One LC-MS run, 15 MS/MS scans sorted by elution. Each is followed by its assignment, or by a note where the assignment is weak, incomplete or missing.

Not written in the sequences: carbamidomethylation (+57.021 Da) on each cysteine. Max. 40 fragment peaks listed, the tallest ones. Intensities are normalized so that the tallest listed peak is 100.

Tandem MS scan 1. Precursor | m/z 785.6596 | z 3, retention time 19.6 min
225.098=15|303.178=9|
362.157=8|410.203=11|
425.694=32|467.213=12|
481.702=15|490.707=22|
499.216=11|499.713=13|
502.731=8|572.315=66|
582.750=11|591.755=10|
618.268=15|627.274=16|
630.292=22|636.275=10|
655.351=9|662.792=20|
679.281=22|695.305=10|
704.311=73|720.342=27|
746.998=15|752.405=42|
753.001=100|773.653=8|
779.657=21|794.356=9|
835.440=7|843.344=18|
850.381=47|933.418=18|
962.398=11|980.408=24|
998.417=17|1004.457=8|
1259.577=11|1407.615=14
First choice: HSHHHSSSTPSAAT[Phospho]PT[Phospho]PTAGAR - high, 99%
Annotation: 225.098 -> b2, 303.178 -> y3, 362.157 -> b3, 425.694 -> y8++, 467.213 -> y9-H3PO4++, 490.707 -> b9-H2O++, 499.216 -> b4, 499.713 -> b9++, 502.731 -> y10-H3PO4++, 572.315 -> y6, 582.750 -> b11-H2O++, 591.755 -> b11++, 618.268 -> b5-H2O, 627.274 -> b12++, 630.292 -> y13-H3PO4++, 636.275 -> b5, 655.351 -> y7-H3PO4, 662.792 -> b13++, 679.281 -> y13++, 704.311 -> b14-H3PO4++, 752.405 -> y8-H3PO4, 753.001 -> precursor-H3PO4+++, 779.657 -> precursor-H2O+++, 843.344 -> b16-H3PO4++, 850.381 -> y8, 933.418 -> y9-H3PO4, 980.408 -> b9-H2O, 998.417 -> b9, 1004.457 -> y10-H3PO4, 1259.577 -> y13-H3PO4, 1407.615 -> b14-H3PO4

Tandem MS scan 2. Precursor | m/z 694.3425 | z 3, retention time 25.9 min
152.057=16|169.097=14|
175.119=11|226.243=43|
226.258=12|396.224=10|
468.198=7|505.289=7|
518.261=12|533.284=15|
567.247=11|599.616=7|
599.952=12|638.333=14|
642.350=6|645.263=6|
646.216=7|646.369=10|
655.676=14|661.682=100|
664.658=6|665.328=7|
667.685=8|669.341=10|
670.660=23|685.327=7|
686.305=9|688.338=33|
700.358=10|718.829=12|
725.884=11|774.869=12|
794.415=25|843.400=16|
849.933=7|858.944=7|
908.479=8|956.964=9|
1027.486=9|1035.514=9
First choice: APVQHLSSKPTHS[Phospho]FTHAR - low, 50% / APVQHLSSKPTHSFT[Phospho]HAR - low, 40%
The doubt is over which residue is modified.
Annotation, taking the likeliest candidate: 169.097 -> b2, 175.119 -> y1, 396.224 -> b4, 468.198 -> y7++, 505.289 -> a5, 518.261 -> y9-H3PO4++, 533.284 -> b5, 567.247 -> y9++, 642.350 -> b12++, 646.369 -> b6, 661.682 -> precursor-H3PO4+++, 669.341 -> y12-H3PO4++, 670.660 -> y17+++, 688.338 -> precursor-H2O+++, 700.358 -> y6-H3PO4, 725.884 -> y13-H3PO4++, 774.869 -> y13++, 794.415 -> y14-H3PO4++, 843.400 -> y14++, 956.964 -> y16++, 1035.514 -> y9-H3PO4

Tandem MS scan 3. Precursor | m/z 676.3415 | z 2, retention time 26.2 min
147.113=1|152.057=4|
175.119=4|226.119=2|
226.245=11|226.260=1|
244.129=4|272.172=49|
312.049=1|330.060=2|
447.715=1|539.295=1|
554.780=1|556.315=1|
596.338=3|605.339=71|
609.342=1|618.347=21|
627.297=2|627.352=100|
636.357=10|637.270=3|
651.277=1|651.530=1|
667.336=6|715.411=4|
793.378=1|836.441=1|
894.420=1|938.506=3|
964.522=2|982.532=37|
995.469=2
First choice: AATITTRPTS[Phospho]PR - high, 98%
Annotation: 175.119 -> y1, 226.119 -> b3-H2O, 244.129 -> b3, 272.172 -> y2, 447.715 -> y7++, 539.295 -> y5-H3PO4, 554.780 -> y9++, 556.315 -> y10-H3PO4++, 627.352 -> precursor-H3PO4++, 637.270 -> y5, 667.336 -> precursor-H2O++, 715.411 -> b7, 793.378 -> y6, 894.420 -> y7, 982.532 -> b10-H3PO4, 995.469 -> y8

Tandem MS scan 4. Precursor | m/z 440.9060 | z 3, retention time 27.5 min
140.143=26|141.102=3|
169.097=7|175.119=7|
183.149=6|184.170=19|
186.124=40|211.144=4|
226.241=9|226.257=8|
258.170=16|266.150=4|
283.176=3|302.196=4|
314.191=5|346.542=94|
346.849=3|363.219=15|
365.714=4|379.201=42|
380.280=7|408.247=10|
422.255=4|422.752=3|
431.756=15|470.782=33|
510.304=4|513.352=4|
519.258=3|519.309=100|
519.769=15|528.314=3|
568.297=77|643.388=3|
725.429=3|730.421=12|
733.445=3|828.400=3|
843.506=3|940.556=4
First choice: GKPPLSSAS[Phospho]LKR - low, 45% / GKPPLSS[Phospho]ASLKR - very low, 35% / GKPPLS[Phospho]SASLKR - very low, 15%
The doubt is over which residue is modified.
Annotation, taking the likeliest candidate: 169.097 -> b2-NH3, 175.119 -> y1, 183.149 -> internal PL-CO, 186.124 -> b2, 211.144 -> internal PL, 266.150 -> b3-NH3, 283.176 -> b3, 346.849 -> y9+++, 365.714 -> y7-H3PO4++, 379.201 -> y10+++, 408.247 -> precursor-H3PO4+++, 422.255 -> y8-H3PO4++, 470.782 -> y9-H3PO4++, 519.309 -> y10-H3PO4++, 519.769 -> y9++, 568.297 -> y10++, 643.388 -> y6-H3PO4, 730.421 -> y7-H3PO4, 828.400 -> y7, 843.506 -> y8-H3PO4, 940.556 -> y9-H3PO4

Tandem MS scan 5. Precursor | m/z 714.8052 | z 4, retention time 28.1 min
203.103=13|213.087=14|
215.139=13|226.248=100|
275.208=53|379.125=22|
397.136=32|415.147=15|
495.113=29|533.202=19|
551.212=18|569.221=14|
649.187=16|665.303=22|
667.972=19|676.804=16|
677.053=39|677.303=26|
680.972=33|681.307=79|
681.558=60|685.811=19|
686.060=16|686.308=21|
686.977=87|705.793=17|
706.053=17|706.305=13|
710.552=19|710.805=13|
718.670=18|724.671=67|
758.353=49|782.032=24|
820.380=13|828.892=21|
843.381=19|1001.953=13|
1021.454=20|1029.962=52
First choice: ETS[Phospho]DATLGSEENQQDKDHQCLDKK - low, 55% / ET[Phospho]SDATLGSEENQQDKDHQCLDKK - very low, 30%
The doubt is over which residue is modified.
Annotation, taking the likeliest candidate: 203.103 -> a2, 213.087 -> b2-H2O, 215.139 -> internal TL, 275.208 -> y2, 415.147 -> b4-H3PO4, 495.113 -> b4-H2O, 667.972 -> y16+++, 686.977 -> y17+++, 710.552 -> precursor-NH3++++, 710.805 -> precursor-NH3++++ iso1, 724.671 -> y18+++, 758.353 -> y19+++, 782.032 -> y20+++, 820.380 -> y21+++, 828.892 -> y13++, 1021.454 -> y17-NH3++, 1029.962 -> y17++

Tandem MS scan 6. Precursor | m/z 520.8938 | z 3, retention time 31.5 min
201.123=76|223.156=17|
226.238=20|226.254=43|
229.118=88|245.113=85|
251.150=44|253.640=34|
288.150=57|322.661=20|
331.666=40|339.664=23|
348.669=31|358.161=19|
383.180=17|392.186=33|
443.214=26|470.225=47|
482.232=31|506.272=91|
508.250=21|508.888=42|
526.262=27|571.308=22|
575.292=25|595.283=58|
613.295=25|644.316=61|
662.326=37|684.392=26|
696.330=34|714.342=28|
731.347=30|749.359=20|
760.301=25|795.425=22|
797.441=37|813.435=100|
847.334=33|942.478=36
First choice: HLTSSSTSSS[Phospho]PSFR - high, 98%
Annotation: 223.156 -> a2, 251.150 -> b2, 253.640 -> y4++, 288.150 -> y5-H3PO4++, 331.666 -> y6-H3PO4++, 348.669 -> b7-H2O++, 506.272 -> y4, 508.250 -> b5-H2O, 526.262 -> b5, 575.292 -> y5-H3PO4, 595.283 -> b6-H2O, 613.295 -> b6, 662.326 -> y6-H3PO4, 696.330 -> b7-H2O, 714.342 -> b7, 749.359 -> y7-H3PO4, 760.301 -> y6, 847.334 -> y7

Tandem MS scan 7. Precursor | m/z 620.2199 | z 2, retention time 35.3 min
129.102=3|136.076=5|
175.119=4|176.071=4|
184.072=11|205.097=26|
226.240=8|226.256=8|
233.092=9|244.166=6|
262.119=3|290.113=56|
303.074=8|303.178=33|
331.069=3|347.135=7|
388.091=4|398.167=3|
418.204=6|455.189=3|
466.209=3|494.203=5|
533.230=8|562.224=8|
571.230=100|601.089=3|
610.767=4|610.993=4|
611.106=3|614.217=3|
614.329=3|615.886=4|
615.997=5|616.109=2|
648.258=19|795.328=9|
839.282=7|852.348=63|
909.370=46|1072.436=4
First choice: S[Phospho]YGGFDDDQR - high, 99%
Annotation: 136.076 -> imm Y, 175.119 -> y1, 205.097 -> internal GF, 233.092 -> b2-H3PO4, 262.119 -> internal GGF, 290.113 -> b3-H3PO4, 303.074 -> a2, 303.178 -> y2, 331.069 -> b2, 347.135 -> b4-H3PO4, 388.091 -> b3, 398.167 -> y6++, 418.204 -> y3, 455.189 -> y8++, 494.203 -> b5-H3PO4, 533.230 -> y4, 571.230 -> precursor-H3PO4++, 648.258 -> y5, 795.328 -> y6, 839.282 -> b8-H3PO4, 852.348 -> y7, 909.370 -> y8, 1072.436 -> y9

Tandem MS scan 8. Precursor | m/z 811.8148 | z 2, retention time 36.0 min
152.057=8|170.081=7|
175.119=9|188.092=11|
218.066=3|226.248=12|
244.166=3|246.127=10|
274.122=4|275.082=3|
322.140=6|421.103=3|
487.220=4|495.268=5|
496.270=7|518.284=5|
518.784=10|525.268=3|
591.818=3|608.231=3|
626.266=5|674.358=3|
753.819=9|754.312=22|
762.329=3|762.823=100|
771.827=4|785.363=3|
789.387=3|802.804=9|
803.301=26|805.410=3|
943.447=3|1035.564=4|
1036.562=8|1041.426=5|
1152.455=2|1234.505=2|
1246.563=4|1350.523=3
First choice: CIYDS[Phospho]DDEVRDR - fairly high, 90%
Annotation: 175.119 -> y1, 246.127 -> a2, 274.122 -> b2, 487.220 -> y8-H3PO4++, 626.266 -> y10-H3PO4++, 674.358 -> y5, 762.823 -> precursor-H3PO4++, 789.387 -> y6, 802.804 -> precursor-H2O++, 803.301 -> precursor-NH3++, 1350.523 -> b11-H3PO4

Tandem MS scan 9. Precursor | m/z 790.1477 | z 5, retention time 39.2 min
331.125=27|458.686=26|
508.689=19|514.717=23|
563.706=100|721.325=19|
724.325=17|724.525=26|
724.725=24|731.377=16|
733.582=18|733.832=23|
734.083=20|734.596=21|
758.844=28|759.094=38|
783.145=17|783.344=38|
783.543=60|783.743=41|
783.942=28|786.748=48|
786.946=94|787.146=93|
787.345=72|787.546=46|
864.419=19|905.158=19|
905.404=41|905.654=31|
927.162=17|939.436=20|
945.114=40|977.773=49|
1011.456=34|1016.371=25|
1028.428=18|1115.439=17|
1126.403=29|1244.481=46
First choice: QDSPESSNATNGAAS[Phospho]PHASAHSATETPNHEHLSVVNSK - very low, 30% / QDSPESSNATNGAASPHASAHS[Phospho]ATETPNHEHLSVVNSK - very low, 5%
The doubt is over which residue is modified.
Annotation, taking the likeliest candidate: 331.125 -> b3, 731.377 -> y13++, 786.748 -> precursor-NH3^5, 786.946 -> precursor-NH3^5 iso1, 787.146 -> precursor-NH3^5 iso2, 787.345 -> precursor-NH3^5 iso3, 939.436 -> y27+++

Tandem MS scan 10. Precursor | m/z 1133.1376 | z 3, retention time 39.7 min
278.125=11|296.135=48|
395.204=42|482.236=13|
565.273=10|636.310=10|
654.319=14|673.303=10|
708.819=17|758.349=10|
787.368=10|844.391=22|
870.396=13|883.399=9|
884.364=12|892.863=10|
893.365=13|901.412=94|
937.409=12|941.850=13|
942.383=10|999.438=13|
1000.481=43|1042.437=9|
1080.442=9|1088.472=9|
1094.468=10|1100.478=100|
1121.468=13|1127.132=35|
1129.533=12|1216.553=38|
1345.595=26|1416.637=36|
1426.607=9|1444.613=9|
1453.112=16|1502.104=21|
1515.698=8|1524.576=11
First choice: ASHVSTATDEGS[Phospho]TAENEDVAESEVGGGSSSNHAK - low, 60% / ASHVSTATDEGST[Phospho]AENEDVAESEVGGGSSSNHAK - very low, 30%
The doubt is over which residue is modified.
Annotation, taking the likeliest candidate: 278.125 -> b3-H2O, 296.135 -> b3, 395.204 -> b4, 482.236 -> b5, 636.310 -> b7-H2O, 654.319 -> b7, 673.303 -> y14++, 708.819 -> y15++, 758.349 -> y16++, 787.368 -> y8, 844.391 -> y9, 870.396 -> b9, 883.399 -> y10-H2O, 892.863 -> b18-H3PO4++, 893.365 -> b18-H3PO4++ iso1, 901.412 -> y10, 937.409 -> y19++, 941.850 -> b18++, 999.438 -> b10, 1000.481 -> y11, 1042.437 -> b21-H3PO4++, 1080.442 -> y32+++, 1100.478 -> precursor-H3PO4+++, 1127.132 -> precursor-H2O+++, 1129.533 -> y12, 1216.553 -> y13, 1345.595 -> y14, 1416.637 -> y15, 1426.607 -> b15-H3PO4, 1453.112 -> y30-H3PO4++, 1502.104 -> y30++, 1515.698 -> y16, 1524.576 -> b15

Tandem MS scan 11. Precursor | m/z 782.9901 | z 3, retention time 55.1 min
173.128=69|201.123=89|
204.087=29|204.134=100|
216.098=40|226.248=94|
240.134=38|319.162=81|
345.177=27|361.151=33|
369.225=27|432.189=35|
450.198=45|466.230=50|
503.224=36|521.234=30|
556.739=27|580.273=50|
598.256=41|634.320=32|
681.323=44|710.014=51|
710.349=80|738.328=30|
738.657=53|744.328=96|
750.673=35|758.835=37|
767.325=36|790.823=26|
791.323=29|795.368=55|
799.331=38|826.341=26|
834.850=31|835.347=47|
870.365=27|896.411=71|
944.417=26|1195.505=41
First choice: ISGSFAASNSNTS[Phospho]M[Oxidation]TNTNFDGK - medium, 80% / ISGSFAASNS[Phospho]NTSM[Oxidation]TNTNFDGK - very low, 5% / ISGSFAASNSNT[Phospho]SM[Oxidation]TNTNFDGK - very low, 5%
The doubt is over which residue is modified.
Annotation, taking the likeliest candidate: 173.128 -> a2, 201.123 -> b2, 204.134 -> y2, 240.134 -> b3-H2O, 319.162 -> y3, 345.177 -> b4, 466.230 -> y4, 556.739 -> y10-H3PO4++, 580.273 -> y5, 634.320 -> b7, 681.323 -> y6, 795.368 -> y7, 896.411 -> y8

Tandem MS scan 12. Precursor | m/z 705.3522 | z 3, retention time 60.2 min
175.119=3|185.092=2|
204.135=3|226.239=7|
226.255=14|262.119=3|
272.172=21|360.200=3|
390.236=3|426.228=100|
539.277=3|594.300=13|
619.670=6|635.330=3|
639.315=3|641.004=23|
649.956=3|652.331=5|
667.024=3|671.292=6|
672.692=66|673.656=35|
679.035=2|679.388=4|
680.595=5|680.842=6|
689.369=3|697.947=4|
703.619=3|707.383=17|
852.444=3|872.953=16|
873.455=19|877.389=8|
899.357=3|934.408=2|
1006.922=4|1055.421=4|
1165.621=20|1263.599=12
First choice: RRPAGTPDPEAEVVSLS[Phospho]PR - medium, 80% / RRPAGTPDPEAEVVS[Phospho]LSPR - very low, 5%
The doubt is over which residue is modified.
Annotation, taking the likeliest candidate: 175.119 -> y1, 272.172 -> y2, 360.200 -> b7-NH3++, 426.228 -> b8++, 539.277 -> b10++, 639.315 -> b12++, 672.692 -> precursor-H3PO4+++, 872.953 -> b17-H3PO4++, 873.455 -> b17-H3PO4++ iso1, 1165.621 -> y11-H3PO4, 1263.599 -> y11

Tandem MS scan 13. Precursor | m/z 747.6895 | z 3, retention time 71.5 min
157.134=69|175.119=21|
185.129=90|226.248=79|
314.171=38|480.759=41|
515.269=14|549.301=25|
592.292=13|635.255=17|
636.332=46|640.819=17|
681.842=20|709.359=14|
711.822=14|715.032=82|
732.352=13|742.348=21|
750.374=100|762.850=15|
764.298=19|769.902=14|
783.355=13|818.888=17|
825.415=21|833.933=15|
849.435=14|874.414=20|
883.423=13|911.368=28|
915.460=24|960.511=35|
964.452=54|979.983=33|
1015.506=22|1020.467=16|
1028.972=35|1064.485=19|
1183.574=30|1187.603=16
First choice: LAEYQLTHSAS[Phospho]PLNSSSSLR - fairly high, 90% / LAEYQLTHS[Phospho]ASPLNSSSSLR - very low, 5%
The doubt is over which residue is modified.
Annotation, taking the likeliest candidate: 157.134 -> a2, 175.119 -> y1, 185.129 -> b2, 314.171 -> b3, 480.759 -> y9++, 515.269 -> y10-H3PO4++, 549.301 -> y5, 592.292 -> b11-H3PO4++, 636.332 -> y6, 640.819 -> b12-H3PO4++, 711.822 -> y13++, 715.032 -> precursor-H3PO4+++, 750.374 -> y7, 769.902 -> y15-H3PO4++, 818.888 -> y15++, 833.933 -> y16-H3PO4++, 915.460 -> y17-H3PO4++, 960.511 -> y9, 964.452 -> y17++, 979.983 -> y18-H3PO4++, 1015.506 -> y19-H3PO4++, 1020.467 -> y18-NH3++, 1028.972 -> y18++, 1064.485 -> y19++, 1183.574 -> b11-H3PO4, 1187.603 -> y12-H3PO4

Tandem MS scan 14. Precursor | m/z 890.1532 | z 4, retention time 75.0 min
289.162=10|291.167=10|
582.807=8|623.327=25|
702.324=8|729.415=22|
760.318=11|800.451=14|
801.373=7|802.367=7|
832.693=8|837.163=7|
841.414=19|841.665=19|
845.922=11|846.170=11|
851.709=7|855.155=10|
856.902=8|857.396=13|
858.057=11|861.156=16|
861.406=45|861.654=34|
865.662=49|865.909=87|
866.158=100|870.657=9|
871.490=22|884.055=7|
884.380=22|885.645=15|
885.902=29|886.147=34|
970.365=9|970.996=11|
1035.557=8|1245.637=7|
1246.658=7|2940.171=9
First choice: unidentified

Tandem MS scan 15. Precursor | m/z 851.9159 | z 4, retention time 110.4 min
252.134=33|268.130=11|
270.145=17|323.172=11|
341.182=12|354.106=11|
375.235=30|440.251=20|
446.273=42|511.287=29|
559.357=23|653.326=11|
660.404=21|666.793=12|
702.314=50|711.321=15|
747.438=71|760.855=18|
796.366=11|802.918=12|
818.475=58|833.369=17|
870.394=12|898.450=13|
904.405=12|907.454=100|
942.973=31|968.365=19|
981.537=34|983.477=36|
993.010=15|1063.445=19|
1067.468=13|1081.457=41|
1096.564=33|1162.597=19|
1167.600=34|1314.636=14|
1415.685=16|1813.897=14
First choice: SVS[Phospho]PTSNSQLPATAVAPSTLTM[Oxidation]ADYASTLASLR - low, 60% / S[Phospho]VSPTSNSQLPATAVAPSTLTM[Oxidation]ADYASTLASLR - very low, 35%
The doubt is over which residue is modified.
Annotation, taking the likeliest candidate: 252.134 -> internal PAT-H2O, 270.145 -> internal PAT, 341.182 -> internal PATA, 354.106 -> b3, 375.235 -> y3, 440.251 -> internal PATAV, 446.273 -> y4, 511.287 -> internal PATAVA, 559.357 -> y5, 660.404 -> y6, 747.438 -> y7, 818.475 -> y8, 870.394 -> b9-H3PO4, 898.450 -> y17-H2O++, 907.454 -> y17++, 942.973 -> y18++, 968.365 -> b9, 981.537 -> y9, 983.477 -> b10-H3PO4, 1063.445 -> b10-H2O, 1081.457 -> b10, 1096.564 -> y10, 1162.597 -> y23++, 1167.600 -> y11, 1314.636 -> y12, 1415.685 -> y13, 1813.897 -> y17

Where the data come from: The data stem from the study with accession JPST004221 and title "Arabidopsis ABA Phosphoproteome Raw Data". organism=Arabidopsis thaliana. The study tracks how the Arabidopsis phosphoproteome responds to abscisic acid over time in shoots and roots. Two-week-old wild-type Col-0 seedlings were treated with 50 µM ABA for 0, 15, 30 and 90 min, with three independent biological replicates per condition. Conditions of this sample: strain: Col-0; genotype: wild type; material: shoot; treatment: abscisic acid (ABA); dose: 50 µM; time: 90 min; extract: phosphopeptide enrichment (HAMMOC). Enzymatic digestion was performed using trypsin. The fragmentation method was HCD, and the measurements were made on Q Exactive.